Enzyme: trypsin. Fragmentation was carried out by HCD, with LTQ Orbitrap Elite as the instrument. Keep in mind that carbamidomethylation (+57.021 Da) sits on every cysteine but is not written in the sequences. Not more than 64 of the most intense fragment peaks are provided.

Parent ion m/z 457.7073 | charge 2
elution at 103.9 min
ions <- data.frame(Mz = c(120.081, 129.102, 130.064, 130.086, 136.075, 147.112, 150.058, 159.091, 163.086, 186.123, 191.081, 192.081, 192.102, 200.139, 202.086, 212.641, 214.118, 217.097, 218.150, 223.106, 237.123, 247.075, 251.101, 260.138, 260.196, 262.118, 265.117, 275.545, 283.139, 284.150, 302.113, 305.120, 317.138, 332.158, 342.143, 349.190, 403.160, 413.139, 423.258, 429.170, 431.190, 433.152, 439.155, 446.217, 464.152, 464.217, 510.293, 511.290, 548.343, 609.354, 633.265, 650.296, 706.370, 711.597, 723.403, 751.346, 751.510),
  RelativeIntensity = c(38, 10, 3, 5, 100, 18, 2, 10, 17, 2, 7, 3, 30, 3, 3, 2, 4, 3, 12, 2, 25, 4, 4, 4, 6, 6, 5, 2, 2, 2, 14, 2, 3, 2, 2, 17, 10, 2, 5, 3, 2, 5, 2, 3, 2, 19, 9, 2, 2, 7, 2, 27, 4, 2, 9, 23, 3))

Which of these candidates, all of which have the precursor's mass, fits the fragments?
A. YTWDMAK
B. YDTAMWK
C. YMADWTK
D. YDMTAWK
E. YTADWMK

Choice A (YTWDMAK). Matched ions (b and y): 7 for A, 2 for B, 2 for C, 2 for D and 4 for E.

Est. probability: 99%
Interpreted peaks:
147.11 → y1
218.15 → y2
349.19 → y3
464.22 → y4
650.30 → y5
751.35 → y6
265.12 → b2
129.10 → y1-H2O
130.09 → y1-NH3
200.14 → y2-H2O
633.27 → y5-NH3
317.14 → y5-NH3^2
237.12 → a2
247.08 → internal-DM
302.11 → internal-WD
403.16 → internal-TWD
433.15 → internal-WDM
136.08 → imm(Y)
159.09 → imm(W)